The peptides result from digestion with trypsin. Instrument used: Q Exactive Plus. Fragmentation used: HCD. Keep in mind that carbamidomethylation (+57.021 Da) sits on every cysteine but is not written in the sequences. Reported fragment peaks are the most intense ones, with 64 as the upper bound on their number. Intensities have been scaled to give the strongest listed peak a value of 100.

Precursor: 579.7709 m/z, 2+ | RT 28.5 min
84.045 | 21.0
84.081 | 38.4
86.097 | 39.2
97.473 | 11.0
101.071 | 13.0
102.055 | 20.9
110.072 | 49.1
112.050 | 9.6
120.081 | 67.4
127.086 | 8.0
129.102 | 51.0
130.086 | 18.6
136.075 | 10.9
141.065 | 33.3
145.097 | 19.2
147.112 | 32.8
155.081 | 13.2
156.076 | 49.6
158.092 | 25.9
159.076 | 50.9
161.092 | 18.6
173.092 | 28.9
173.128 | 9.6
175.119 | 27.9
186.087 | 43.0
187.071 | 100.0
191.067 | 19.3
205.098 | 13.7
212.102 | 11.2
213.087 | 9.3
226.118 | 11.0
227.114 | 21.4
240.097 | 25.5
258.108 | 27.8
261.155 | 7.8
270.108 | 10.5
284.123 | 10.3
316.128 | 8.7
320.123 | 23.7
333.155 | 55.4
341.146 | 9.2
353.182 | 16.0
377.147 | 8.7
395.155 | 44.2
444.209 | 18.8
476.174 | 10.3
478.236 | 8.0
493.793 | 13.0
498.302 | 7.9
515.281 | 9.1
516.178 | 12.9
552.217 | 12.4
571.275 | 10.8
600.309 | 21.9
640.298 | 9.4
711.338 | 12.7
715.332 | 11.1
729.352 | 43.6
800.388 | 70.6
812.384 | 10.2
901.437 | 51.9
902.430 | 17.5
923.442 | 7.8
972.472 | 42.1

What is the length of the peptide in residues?
Number of residues: 12.

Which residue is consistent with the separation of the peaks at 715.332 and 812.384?
Gap 97.052: proline (P), residue mass 97.053.

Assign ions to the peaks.
y(2) at 161.092; y(5) at 444.209; y(6) at 600.309; y(7) at 729.352; y(8) at 800.388; y(9) at 901.437; y(10) at 972.472; b(2) at 187.071; b(3) at 258.108; b(7) at 715.332; b(8) at 812.384; y(7)-H2O at 711.338; b(3)-H2O at 240.097; b(4)-H2O at 341.146; a(2) at 159.076; PGE internal at 284.123; E-H2O immonium at 84.045; E immonium at 102.055

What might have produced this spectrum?
GEATAERPGEAA
Confidence: secure, 99%

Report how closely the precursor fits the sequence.
m/z (calc) = 579.7729; error = -3.5 ppm.

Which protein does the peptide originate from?
Myristoylated alanine-rich C-kinase substrate (Marcks, P26645), residues 12 to 23.

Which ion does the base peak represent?
m/z 187.071 corresponds to b(2), i.e. the first 2 residues (GE), charge 1+.